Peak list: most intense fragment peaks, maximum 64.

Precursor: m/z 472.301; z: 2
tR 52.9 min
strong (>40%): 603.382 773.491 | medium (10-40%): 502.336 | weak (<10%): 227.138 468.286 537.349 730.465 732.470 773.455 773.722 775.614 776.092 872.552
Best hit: AVGITTLLR (confidence 99%)
Formula: C42H78N12O12
Monoisotopic mass: 942.5862 Da
Backbone bonds with an ion: 4 of 8
From protein: Phytoene synthase (CHLRE_03g194300v5, A0A2K3DYK3)
Position in protein: 274-282
Observed mass: 942.587 Da
Residues whose order the peaks leave open: G3-I4, T6-R9
Ion assignments: 502.336 (y4); 603.382 (y5); 773.491 (y7); 872.552 (y8)

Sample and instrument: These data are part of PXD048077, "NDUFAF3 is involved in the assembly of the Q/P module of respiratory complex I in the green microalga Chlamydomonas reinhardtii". Material from Chlamydomonas reinhardtii was analysed. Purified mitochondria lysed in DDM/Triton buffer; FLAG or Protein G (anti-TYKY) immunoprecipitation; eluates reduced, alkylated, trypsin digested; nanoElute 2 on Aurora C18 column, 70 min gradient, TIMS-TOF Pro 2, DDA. Conditions of this sample: material: purified mitochondria; extract: immunoprecipitation eluate. Proteolytic enzyme: trypsin. Note that the instrument was Q Exactive.